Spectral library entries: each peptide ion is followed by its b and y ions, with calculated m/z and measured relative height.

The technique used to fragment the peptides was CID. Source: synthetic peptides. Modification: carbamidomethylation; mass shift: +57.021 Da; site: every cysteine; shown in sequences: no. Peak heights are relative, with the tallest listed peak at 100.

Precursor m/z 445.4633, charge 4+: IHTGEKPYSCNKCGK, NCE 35
(147.113 | 1) "y1"
(182.586 | 1) "y3(2+)"
(204.134 | 1) "y2"
(205.113 | 1) "b4(2+)"
(246.634 | 1) "y4(2+)"
(251.150 | 20) "b2"
(255.141 | 1) "b7(3+)"
(285.127 | 1) "y7(3+)"
(303.655 | 1) "y5(2+)"
(309.496 | 1) "b8(3+)"
(352.198 | 2) "b3"
(364.165 | 6) "y3"
(371.832 | 36) "y9(3+)"
(382.208 | 1) "b7(2+)"
(383.670 | 1) "y6(2+)"
(414.530 | 4) "y10(3+)"
(427.186 | 4) "y7(2+)"
(429.864 | 2) "b11(3+)"
(457.545 | 1) "y11(3+)"
(463.740 | 1) "b8(2+)"
(472.563 | 1) "b12(3+)"
(476.552 | 8) "y12(3+)"
(492.260 | 2) "y4"
(507.256 | 2) "b9(2+)"
(508.718 | 4) "y8(2+)"
(510.234 | 100) "y13(3+)"
(525.906 | 1) "b13(3+)"
(538.262 | 5) "b5"
(544.913 | 8) "b14(3+)"
(555.921 | 22) "y14(3+)"
(557.244 | 35) "y9(2+)"
(587.271 | 1) "b10(2+)"
(606.303 | 1) "y5"
(621.292 | 1) "y10(2+)"
(644.293 | 1) "b11(2+)"
(666.357 | 2) "b6"
(685.813 | 1) "y11(2+)"
(708.340 | 1) "b12(2+)"
(714.324 | 1) "y12(2+)"
(763.410 | 1) "b7"
(764.848 | 1) "y13(2+)"
(766.333 | 1) "y6"
(853.365 | 1) "y7"
(926.473 | 1) "b8"
(1016.429 | 1) "y8"
(1113.482 | 1) "y9"
(1173.536 | 1) "b10"

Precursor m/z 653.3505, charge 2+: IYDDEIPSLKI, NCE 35
(260.197 | 10) "y2"
(277.155 | 10) "b2"
(279.186 | 1) "y5(2+)"
(335.729 | 1) "y6(2+)"
(373.281 | 1) "y3"
(392.182 | 5) "b3"
(400.250 | 1) "y7(2+)"
(457.763 | 1) "y8(2+)"
(460.313 | 4) "y4"
(507.209 | 5) "b4"
(515.277 | 1) "y9(2+)"
(557.366 | 100) "y5"
(587.803 | 4) "b10(2+)"
(596.808 | 4) "y10(2+)"
(636.251 | 15) "b5"
(670.450 | 10) "y6"
(749.335 | 49) "b6"
(799.492 | 5) "y7"
(846.388 | 2) "b7"
(914.519 | 9) "y8"
(933.420 | 2) "b8"
(1029.546 | 51) "y9"
(1046.504 | 21) "b9"
(1174.599 | 2) "b10"
(1192.610 | 5) "y10"

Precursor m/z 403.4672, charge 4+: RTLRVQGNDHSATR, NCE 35
(129.582 | 1) "b2(2+)"
(138.587 | 1) "y2(2+)"
(174.106 | 1) "y3(2+)"
(175.119 | 3) "y1"
(176.452 | 1) "b4(3+)"
(186.124 | 1) "b3(2+)"
(191.103 | 1) "y5(3+)"
(209.475 | 1) "b5(3+)"
(217.622 | 1) "y4(2+)"
(229.445 | 1) "y6(3+)"
(252.161 | 1) "b6(3+)"
(258.156 | 1) "b2"
(267.460 | 1) "y7(3+)"
(271.168 | 1) "b7(3+)"
(276.167 | 4) "y2"
(286.467 | 9) "y8(3+)"
(309.182 | 1) "b8(3+)"
(329.153 | 1) "y9(3+)"
(343.664 | 1) "y6(2+)"
(347.204 | 15) "y3"
(347.525 | 15) "b9(3+)"
(362.176 | 1) "y10(3+)"
(371.240 | 4) "b3"
(377.738 | 5) "b6(2+)"
(393.211 | 8) "b10(3+)"
(406.248 | 1) "b7(2+)"
(429.197 | 2) "y8(2+)"
(434.236 | 42) "y4"
(445.901 | 3) "b12(3+)"
(451.904 | 1) "y12(3+)"
(463.270 | 5) "b8(2+)"
(479.583 | 8) "b13(3+)"
(485.587 | 2) "y13(3+)"
(493.226 | 1) "y9(2+)"
(520.783 | 100) "b9(2+)"
(527.341 | 1) "b4"
(542.760 | 1) "y10(2+)"
(571.295 | 1) "y5"
(589.313 | 5) "b10(2+)"
(620.811 | 1) "y11(2+)"
(626.410 | 1) "b5"
(632.829 | 1) "b11(2+)"
(668.347 | 1) "b12(2+)"
(677.353 | 1) "y12(2+)"
(686.322 | 1) "y6"
(718.871 | 1) "b13(2+)"
(727.877 | 1) "y13(2+)"
(754.468 | 1) "b6"
(811.490 | 1) "b7"
(857.386 | 1) "y8"
(985.445 | 1) "y9"

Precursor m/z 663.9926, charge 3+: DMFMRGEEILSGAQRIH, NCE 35
(213.135 | 3) "y3(2+)"
(247.075 | 2) "b2"
(269.161 | 7) "y2"
(277.164 | 2) "y4(2+)"
(312.682 | 5) "y5(2+)"
(341.146 | 6) "b5(2+)"
(341.193 | 6) "y6(2+)"
(369.657 | 3) "b6(2+)"
(384.709 | 13) "y7(2+)"
(394.143 | 3) "b3"
(425.262 | 8) "y3"
(434.178 | 4) "b7(2+)"
(441.251 | 10) "y8(2+)"
(497.793 | 6) "y9(2+)"
(498.699 | 11) "b8(2+)"
(525.184 | 6) "b4"
(553.320 | 18) "y4"
(555.241 | 21) "b9(2+)"
(562.315 | 12) "y10(2+)"
(611.783 | 31) "b10(2+)"
(624.358 | 31) "y5"
(655.299 | 100) "b11(2+)"
(655.347 | 100) "y12(2+)"
(681.285 | 25) "b5"
(681.379 | 25) "y6"
(683.810 | 10) "b12(2+)"
(719.329 | 7) "b13(2+)"
(733.397 | 18) "y13(2+)"
(738.306 | 11) "b6"
(768.411 | 57) "y7"
(783.358 | 9) "b14(2+)"
(798.917 | 5) "y14(2+)"
(861.409 | 11) "b15(2+)"
(867.349 | 11) "b7"
(872.452 | 17) "y15(2+)"
(881.495 | 21) "y8"
(917.951 | 55) "b16(2+)"
(994.579 | 3) "y9"
(996.391 | 17) "b8"
(1109.475 | 19) "b9"
(1123.622 | 1) "y10"
(1222.559 | 6) "b10"
(1252.664 | 1) "y11"
(1309.592 | 1) "b11"
(1309.686 | 1) "y12"
(1366.613 | 1) "b12"
(1565.709 | 1) "b14"

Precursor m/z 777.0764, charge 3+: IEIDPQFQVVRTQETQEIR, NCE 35
(243.134 | 10) "b2"
(288.203 | 2) "y2"
(323.680 | 1) "y5(2+)"
(356.218 | 3) "b3"
(388.201 | 1) "y6(2+)"
(417.246 | 1) "y3"
(452.230 | 1) "y7(2+)"
(471.245 | 9) "b4"
(545.304 | 1) "y4"
(568.298 | 1) "b5"
(580.805 | 5) "y9(2+)"
(630.339 | 3) "y10(2+)"
(646.352 | 5) "y5"
(663.364 | 2) "b11(2+)"
(679.873 | 3) "y11(2+)"
(696.356 | 6) "b6"
(713.888 | 2) "b12(2+)"
(743.902 | 5) "y12(2+)"
(817.436 | 2) "y13(2+)"
(843.425 | 3) "b7"
(892.963 | 1) "b15(2+)"
(903.453 | 1) "y7"
(929.992 | 78) "y15(2+)"
(956.992 | 2) "b16(2+)"
(971.483 | 1) "b8"
(987.506 | 45) "y16(2+)"
(1004.501 | 2) "y8"
(1021.513 | 4) "b17(2+)"
(1044.048 | 100) "y17(2+)"
(1070.552 | 1) "b9"
(1108.569 | 7) "y18(2+)"
(1169.620 | 2) "b10"
(1325.721 | 1) "b11"
(1683.870 | 1) "b14"

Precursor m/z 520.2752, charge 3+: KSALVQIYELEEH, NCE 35
(156.077 | 3) "y1"
(200.631 | 1) "b4(2+)"
(207.585 | 1) "y3(2+)"
(216.134 | 1) "b2"
(250.166 | 3) "b5(2+)"
(264.127 | 6) "y4(2+)"
(285.119 | 9) "y2"
(287.171 | 1) "b3"
(314.195 | 1) "b6(2+)"
(328.648 | 5) "y5(2+)"
(370.737 | 28) "b7(2+)"
(400.255 | 20) "b4"
(410.180 | 70) "y6(2+)"
(414.162 | 47) "y3"
(466.722 | 28) "y7(2+)"
(499.324 | 52) "b5"
(527.246 | 65) "y4"
(530.751 | 12) "y8(2+)"
(573.332 | 33) "b10(2+)"
(580.285 | 7) "y9(2+)"
(627.382 | 86) "b6"
(636.827 | 1) "y10(2+)"
(637.853 | 8) "b11(2+)"
(656.289 | 100) "y5"
(672.346 | 1) "y11(2+)"
(702.374 | 7) "b12(2+)"
(715.862 | 4) "y12(2+)"
(740.466 | 80) "b7"
(819.352 | 89) "y6"
(903.530 | 9) "b8"
(932.436 | 27) "y7"
(1032.572 | 8) "b9"
(1060.495 | 1) "y8"
(1145.656 | 1) "b10"
(1159.563 | 1) "y9"
(1274.699 | 1) "b11"

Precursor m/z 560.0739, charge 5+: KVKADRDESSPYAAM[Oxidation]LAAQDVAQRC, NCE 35
(168.078 | 1) "y2(2+)"
(179.048 | 9) "y1"
(181.448 | 1) "b5(3+)"
(214.155 | 1) "b4(2+)"
(228.171 | 1) "b2"
(232.108 | 1) "y3(2+)"
(233.482 | 1) "b6(3+)"
(267.626 | 11) "y4(2+)"
(271.824 | 1) "b7(3+)"
(314.838 | 3) "b8(3+)"
(317.160 | 3) "y5(2+)"
(335.150 | 8) "y2"
(343.849 | 1) "b9(3+)"
(356.266 | 2) "b3"
(374.674 | 3) "y6(2+)"
(405.211 | 4) "b11(3+)"
(407.233 | 1) "b7(2+)"
(427.303 | 3) "b4"
(438.703 | 3) "y7(2+)"
(459.565 | 5) "b12(3+)"
(463.208 | 36) "y3"
(471.754 | 3) "b8(2+)"
(474.222 | 9) "y8(2+)"
(483.244 | 19) "b13(3+)"
(506.923 | 34) "b14(3+)"
(509.740 | 12) "y9(2+)"
(515.270 | 7) "b9(2+)"
(534.245 | 100) "y4"
(542.330 | 37) "b5"
(593.630 | 27) "b16(3+)"
(607.312 | 4) "b11(2+)"
(617.309 | 16) "b17(3+)"
(633.314 | 8) "y5"
(639.800 | 7) "y11(2+)"
(640.988 | 20) "b18(3+)"
(675.319 | 6) "y12(2+)"
(683.674 | 26) "b19(3+)"
(688.844 | 12) "b12(2+)"
(698.431 | 3) "b6"
(710.837 | 5) "y13(2+)"
(724.362 | 25) "b13(2+)"
(748.341 | 9) "y6"
(752.344 | 2) "y20(3+)"
(755.039 | 17) "b21(3+)"
(759.881 | 17) "b14(2+)"
(778.718 | 4) "b22(3+)"
(790.686 | 3) "y21(3+)"
(792.369 | 2) "y14(2+)"
(813.458 | 1) "b7"
(814.366 | 1) "y22(3+)"
(821.404 | 1) "b23(3+)"
(833.399 | 12) "b15(2+)"
(857.064 | 1) "y23(3+)"
(873.438 | 1) "b24(3+)"
(876.399 | 1) "y7"
(884.411 | 1) "y16(2+)"
(889.941 | 2) "b16(2+)"
(925.459 | 5) "b17(2+)"
(942.500 | 7) "b8"
(947.436 | 1) "y8"
(960.978 | 6) "b18(2+)"
(992.449 | 1) "y18(2+)"
(1018.473 | 1) "y9"
(1029.532 | 1) "b9"
(1082.521 | 1) "b20(2+)"
(1131.557 | 1) "y10"
(1334.626 | 1) "y24(2+)"

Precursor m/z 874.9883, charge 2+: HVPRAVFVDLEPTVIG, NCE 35
(288.192 | 1) "y3"
(334.187 | 1) "b3"
(389.239 | 1) "y4"
(453.769 | 1) "b8(2+)"
(486.292 | 13) "y5"
(490.288 | 1) "b4"
(511.283 | 1) "b9(2+)"
(561.326 | 1) "b5"
(567.825 | 2) "b10(2+)"
(615.335 | 2) "y6"
(632.346 | 14) "b11(2+)"
(660.394 | 7) "b6"
(680.872 | 2) "b12(2+)"
(708.398 | 2) "y13(2+)"
(728.419 | 3) "y7"
(731.396 | 15) "b13(2+)"
(756.925 | 5) "y14(2+)"
(780.930 | 81) "b14(2+)"
(806.459 | 2) "y15(2+)"
(807.462 | 4) "b7"
(837.472 | 100) "b15(2+)"
(843.446 | 3) "y8"
(906.531 | 10) "b8"
(942.514 | 1) "y9"
(1021.558 | 12) "b9"
(1089.583 | 1) "y10"
(1134.642 | 7) "b10"
(1188.651 | 1) "y11"
(1259.688 | 1) "y12"
(1263.684 | 39) "b11"
(1360.737 | 1) "b12"
(1415.789 | 1) "y13"
(1461.785 | 1) "b13"
(1512.842 | 15) "y14"
(1560.853 | 1) "b14"
(1611.911 | 1) "y15"

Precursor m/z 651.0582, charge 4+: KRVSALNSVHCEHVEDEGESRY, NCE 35
(182.081 | 1) "y1"
(213.111 | 1) "y3(2+)"
(236.156 | 1) "b4(2+)"
(257.161 | 4) "b7(3+)"
(271.674 | 1) "b5(2+)"
(285.203 | 3) "b2"
(286.171 | 1) "b8(3+)"
(306.143 | 2) "y5(2+)"
(319.194 | 3) "b9(3+)"
(328.216 | 4) "b6(2+)"
(338.182 | 3) "y2"
(364.881 | 1) "b10(3+)"
(384.272 | 1) "b3"
(385.238 | 4) "b7(2+)"
(407.511 | 22) "y10(3+)"
(418.224 | 4) "b11(3+)"
(425.214 | 33) "y3"
(428.178 | 3) "y7(2+)"
(428.754 | 7) "b8(2+)"
(450.525 | 1) "y11(3+)"
(461.238 | 3) "b12(3+)"
(471.304 | 3) "b4"
(478.288 | 12) "b9(2+)"
(506.925 | 50) "b13(3+)"
(539.947 | 23) "b14(3+)"
(542.233 | 12) "y9(2+)"
(542.341 | 12) "b5"
(546.817 | 43) "b10(2+)"
(549.555 | 33) "y13(3+)"
(554.257 | 11) "y4"
(582.578 | 8) "y14(3+)"
(582.962 | 56) "b15(3+)"
(611.278 | 63) "y5"
(611.588 | 63) "y15(3+)"
(621.304 | 32) "b16(3+)"
(626.833 | 9) "b11(2+)"
(655.425 | 9) "b6"
(664.318 | 20) "b17(3+)"
(675.284 | 2) "y11(2+)"
(683.325 | 10) "b18(3+)"
(687.297 | 3) "y17(3+)"
(691.354 | 15) "b12(2+)"
(710.976 | 3) "y18(3+)"
(739.987 | 32) "y19(3+)"
(740.321 | 32) "y6"
(755.299 | 22) "y12(2+)"
(755.350 | 22) "b20(3+)"
(759.883 | 97) "b13(2+)"
(769.468 | 9) "b7"
(773.010 | 6) "y20(3+)"
(807.384 | 2) "b21(3+)"
(809.418 | 15) "b14(2+)"
(823.829 | 100) "y13(2+)"
(825.044 | 30) "y21(3+)"
(855.348 | 50) "y7"
(856.500 | 25) "b8"
(873.363 | 17) "y14(2+)"
(916.879 | 13) "y15(2+)"
(931.452 | 5) "b16(2+)"
(955.568 | 13) "b9"
(973.900 | 10) "y16(2+)"
(984.391 | 35) "y8"
(1024.484 | 4) "b18(2+)"
(1030.442 | 1) "y17(2+)"
(1083.459 | 6) "y9"
(1092.627 | 2) "b10"
(1132.522 | 1) "b20(2+)"
(1159.011 | 1) "y20(2+)"
(1220.518 | 2) "y10"
(1349.560 | 2) "y11"
(1381.700 | 1) "b12"
(1509.591 | 1) "y12"
(1646.650 | 1) "y13"